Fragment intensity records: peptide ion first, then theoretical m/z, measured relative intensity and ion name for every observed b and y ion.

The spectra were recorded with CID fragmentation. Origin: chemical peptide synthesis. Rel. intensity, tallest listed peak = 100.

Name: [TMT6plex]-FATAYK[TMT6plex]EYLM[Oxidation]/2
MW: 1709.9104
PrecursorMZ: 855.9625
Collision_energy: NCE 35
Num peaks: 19
377.239 4 b1
442.201 1 y3
448.276 4 b2
549.323 6 b3
570.845 5 b6^2
571.243 4 y4
620.361 5 b4
635.366 24 b7^2
667.847 1 y9^2
716.897 47 b8^2
773.440 100 b9^2
783.424 6 b5
928.501 3 y5
1091.564 4 y6
1140.682 1 b6
1162.602 2 y7
1263.649 4 y8
1269.724 1 b7
1334.686 4 y9

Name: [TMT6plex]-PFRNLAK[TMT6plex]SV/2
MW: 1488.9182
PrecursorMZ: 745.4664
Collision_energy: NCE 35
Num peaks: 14
429.263 2 b5^2
430.774 3 y6^2
474.291 3 b2
508.824 2 y7^2
562.376 22 y3
582.359 2 y8^2
630.393 33 b3
633.413 12 y4
643.411 90 b7^2
686.927 100 b8^2
857.519 3 b5
860.540 12 y6
928.557 9 b6
1163.710 3 y8

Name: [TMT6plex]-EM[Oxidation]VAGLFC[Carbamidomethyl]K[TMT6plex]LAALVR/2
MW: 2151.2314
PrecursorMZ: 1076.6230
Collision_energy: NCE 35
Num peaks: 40
359.213 28 b1
387.271 10 y3
458.309 19 y4
500.347 2 y7^2
506.248 20 b2
529.346 23 y5
580.363 2 y8^2
605.317 22 b3
642.430 21 y6
653.897 3 y9^2
676.354 23 b4
710.439 8 y10^2
733.375 10 b5
738.950 25 y11^2
755.912 2 b9^2
774.468 27 y12^2
812.454 7 b10^2
824.003 7 y13^2
846.459 29 b6
847.972 9 b11^2
883.491 18 b12^2
897.520 46 y14^2
940.033 38 b13^2
989.567 52 b14^2
993.528 18 b7
999.688 62 y7
1153.558 6 b8
1159.718 40 y8
1306.787 67 y9
1419.871 18 y10
1476.892 100 y11
1510.816 11 b9
1547.929 82 y12
1623.900 13 b10
1646.998 29 y13
1694.937 15 b11
1765.974 12 b12
1794.033 17 y14
1879.059 12 b13
1978.127 33 b14

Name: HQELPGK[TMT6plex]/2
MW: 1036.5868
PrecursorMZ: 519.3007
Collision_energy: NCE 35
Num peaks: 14
266.125 34 b2
322.221 2 y4^2
376.276 7 y1
386.742 2 y5^2
395.167 12 b3
433.297 6 y2
450.771 11 y6^2
508.251 53 b4
530.350 100 y3
605.304 1 b5
643.434 23 y4
662.326 1 b6
772.477 43 y5
900.535 4 y6

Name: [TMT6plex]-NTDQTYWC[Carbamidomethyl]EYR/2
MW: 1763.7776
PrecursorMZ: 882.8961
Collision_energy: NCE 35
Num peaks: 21
338.182 29 y2
344.213 10 b1
445.261 7 b2
467.225 5 y3
488.703 2 y6^2
560.288 100 b3
627.255 10 y4
660.769 3 y9^2
688.346 10 b4
789.394 13 b5
813.335 13 y5
952.457 30 b6
976.398 12 y6
1077.446 13 y7
1138.537 17 b7
1205.504 94 y8
1298.567 9 b8
1320.531 11 y9
1421.579 14 y10
1427.610 42 b9
1590.673 11 b10

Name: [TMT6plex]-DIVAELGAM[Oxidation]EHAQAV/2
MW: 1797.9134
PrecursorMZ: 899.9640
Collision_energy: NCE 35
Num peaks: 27
345.197 9 b1
458.281 8 b2
525.278 5 y5
557.350 11 b3
628.387 8 b4
654.321 2 y6
706.358 40 b11^2
727.869 8 y14^2
741.877 46 b12^2
757.429 23 b5
801.356 6 y7
805.906 100 b13^2
841.424 65 b14^2
870.513 19 b6
872.393 5 y8
927.535 8 b7
929.415 8 y9
998.572 12 b8
1042.499 7 y10
1145.607 6 b9
1171.541 2 y11
1242.578 6 y12
1274.650 13 b10
1341.647 3 y13
1411.709 3 b11
1454.731 3 y14
1482.746 2 b12

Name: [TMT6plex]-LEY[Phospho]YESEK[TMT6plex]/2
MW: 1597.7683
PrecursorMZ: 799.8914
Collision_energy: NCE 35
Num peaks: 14
343.254 42 b1
376.276 76 y1
472.297 66 b2
505.318 30 y2
592.350 100 y3
715.327 29 b3
721.393 80 y4
878.390 24 b4
884.456 41 y5
1007.432 85 b5
1094.464 9 b6
1127.486 52 y6
1223.507 52 b7
1256.529 24 y7

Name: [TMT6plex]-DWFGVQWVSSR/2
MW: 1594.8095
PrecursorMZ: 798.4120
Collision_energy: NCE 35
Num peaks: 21
262.151 1 y2
345.197 89 b1
349.183 8 y3
431.233 5 y7^2
448.251 13 y4
531.276 41 b2
533.277 2 y9^2
634.331 24 y5
678.345 39 b3
735.366 47 b4
762.389 66 y6
834.435 41 b5
861.458 12 y7
918.479 78 y8
962.493 82 b6
1065.548 63 y9
1148.573 26 b7
1247.641 30 b8
1251.627 100 y10
1334.673 9 b9
1421.705 7 b10

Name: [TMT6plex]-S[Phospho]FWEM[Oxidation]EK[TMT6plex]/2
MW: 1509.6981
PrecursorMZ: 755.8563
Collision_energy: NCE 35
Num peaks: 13
376.276 100 y1
397.169 15 b1
505.318 11 y2
544.237 2 b2
557.776 3 y6^2
652.354 29 y3
730.316 9 b3
781.396 11 y4
859.359 17 b4
967.476 18 y5
1006.394 5 b5
1114.544 29 y6
1135.437 13 b6